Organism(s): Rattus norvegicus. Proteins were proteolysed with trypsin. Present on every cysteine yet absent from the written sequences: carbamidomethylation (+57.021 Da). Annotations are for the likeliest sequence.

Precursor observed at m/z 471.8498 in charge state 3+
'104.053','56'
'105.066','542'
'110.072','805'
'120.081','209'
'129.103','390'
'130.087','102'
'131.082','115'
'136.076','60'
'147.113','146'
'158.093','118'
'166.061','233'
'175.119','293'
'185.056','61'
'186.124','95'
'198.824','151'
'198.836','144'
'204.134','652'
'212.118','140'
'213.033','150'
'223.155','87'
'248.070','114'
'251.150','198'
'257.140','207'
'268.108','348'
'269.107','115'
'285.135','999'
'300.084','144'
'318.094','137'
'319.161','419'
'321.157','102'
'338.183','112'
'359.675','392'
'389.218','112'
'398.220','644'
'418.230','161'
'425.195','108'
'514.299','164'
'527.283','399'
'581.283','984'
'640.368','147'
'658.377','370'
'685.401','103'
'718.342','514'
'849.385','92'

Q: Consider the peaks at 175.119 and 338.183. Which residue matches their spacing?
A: For a gap of 163.064, the match is tyrosine (Y), with residue mass 163.063.

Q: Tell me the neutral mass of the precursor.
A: 1412.528 Da = 3 × (m/z − 1.00728).

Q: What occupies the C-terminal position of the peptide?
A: R, that is, arginine.

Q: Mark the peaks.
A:
mz,ion
175.12,y1
338.18,y2
581.28,y4
718.34,y5
359.68,y5 2+
849.39,y6
425.20,y6 2+
248.07,b2
158.09,y1-NH3
321.16,y2-NH3
300.08,int. DSD-H2O
318.09,int. DSD
104.05,M immonium
110.07,H immonium
136.08,Y immonium

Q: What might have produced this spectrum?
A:
1) SCDSDMHGWYR (99%)

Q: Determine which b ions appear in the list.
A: b2.

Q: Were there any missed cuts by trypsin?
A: The peptide contains none.

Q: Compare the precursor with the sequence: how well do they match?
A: The calculated m/z is 471.8485, so the error is +2.7 ppm.